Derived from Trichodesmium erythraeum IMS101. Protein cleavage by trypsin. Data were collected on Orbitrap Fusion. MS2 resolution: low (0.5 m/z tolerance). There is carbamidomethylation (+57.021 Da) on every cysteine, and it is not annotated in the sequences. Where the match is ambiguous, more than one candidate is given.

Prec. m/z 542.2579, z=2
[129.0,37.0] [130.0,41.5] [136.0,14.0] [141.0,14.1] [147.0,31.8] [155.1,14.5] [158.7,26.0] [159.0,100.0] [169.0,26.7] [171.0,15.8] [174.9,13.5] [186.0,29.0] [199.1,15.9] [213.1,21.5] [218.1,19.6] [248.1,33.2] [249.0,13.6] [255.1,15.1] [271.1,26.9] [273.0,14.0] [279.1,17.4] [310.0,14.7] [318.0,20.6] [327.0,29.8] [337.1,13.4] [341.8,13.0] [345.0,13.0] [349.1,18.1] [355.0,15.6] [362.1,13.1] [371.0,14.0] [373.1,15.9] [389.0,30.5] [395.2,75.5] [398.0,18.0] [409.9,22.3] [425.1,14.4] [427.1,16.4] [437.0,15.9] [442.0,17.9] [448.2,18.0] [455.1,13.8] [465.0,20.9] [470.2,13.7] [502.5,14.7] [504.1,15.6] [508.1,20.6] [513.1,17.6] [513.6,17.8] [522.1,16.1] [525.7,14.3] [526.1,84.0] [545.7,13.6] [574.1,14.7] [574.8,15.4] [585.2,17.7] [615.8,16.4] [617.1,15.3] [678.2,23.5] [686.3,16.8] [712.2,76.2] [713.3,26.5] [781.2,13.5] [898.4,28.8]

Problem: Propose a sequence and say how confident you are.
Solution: ANWWMFTK (prob. 0.99)

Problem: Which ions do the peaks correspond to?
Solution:
- y1-H2O, 129.0
- y1-NH3, 130.0
- y1, 147.0
- Imm-W, 159.0
- b2-NH3, 169.0
- b2, 186.0
- y2, 248.1
- b3-NH3, 355.0
- y3, 395.2
- y4-H2O, 508.1
- y4, 526.1
- y5, 712.2
- y5 isotope, 713.3
- y6, 898.4

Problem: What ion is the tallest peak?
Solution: The signal at m/z 159.0 is annotated Imm-W: the immonium ion of tryptophan.

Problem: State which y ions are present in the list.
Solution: y1, y2, y3, y4, y5 and y6.